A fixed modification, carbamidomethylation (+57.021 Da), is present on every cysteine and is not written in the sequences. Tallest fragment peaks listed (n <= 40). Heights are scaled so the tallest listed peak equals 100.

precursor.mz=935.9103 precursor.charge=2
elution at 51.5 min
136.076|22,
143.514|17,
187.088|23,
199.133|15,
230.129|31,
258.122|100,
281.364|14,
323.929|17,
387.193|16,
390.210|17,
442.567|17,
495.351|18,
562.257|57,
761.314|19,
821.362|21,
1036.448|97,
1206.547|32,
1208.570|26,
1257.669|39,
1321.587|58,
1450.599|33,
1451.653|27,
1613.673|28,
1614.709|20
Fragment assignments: 390.210 (y3 +NTR), 562.257 (y5 +GD), 821.362 (y7 +CV), 1036.448 (y9 +TN), 1206.547 (y11 +GI), 1321.587 (y12 +N[Deamidated]), 1450.599 (y13 +E), 1613.673 (y14 +Y), 258.122 (b2 +AW), 230.129 (a2), 136.076 (immonium Y)
Suggested sequence: AWYEN[Deamidated]GITNCVGDNTR
Certainty: strong, 90%
PTMs: deamidation on N5
Formula: C78H115N23O29S
Explained intensity: 65%
Bond coverage: 8 of 15
Observed mass: 1869.806 Da
Order not fixed by the main ion series: A1-W2, G6-I7, T8-N9, C10-V11, G12-D13, N14-R16

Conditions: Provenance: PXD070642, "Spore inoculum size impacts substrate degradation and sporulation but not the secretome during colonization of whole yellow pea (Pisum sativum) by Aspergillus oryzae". The study's record names Lathyrus oleraceus and Aspergillus oryzae RIB40. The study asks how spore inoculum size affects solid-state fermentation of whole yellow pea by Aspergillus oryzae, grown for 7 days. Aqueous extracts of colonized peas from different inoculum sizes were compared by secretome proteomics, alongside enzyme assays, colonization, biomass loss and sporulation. The sample: material: aqueous extract of colonized pea; time: 7 days; medium: whole yellow pea (solid-state fermentation). Protease used: trypsin. Tandem mass spectra were obtained on Orbitrap Exploris 480.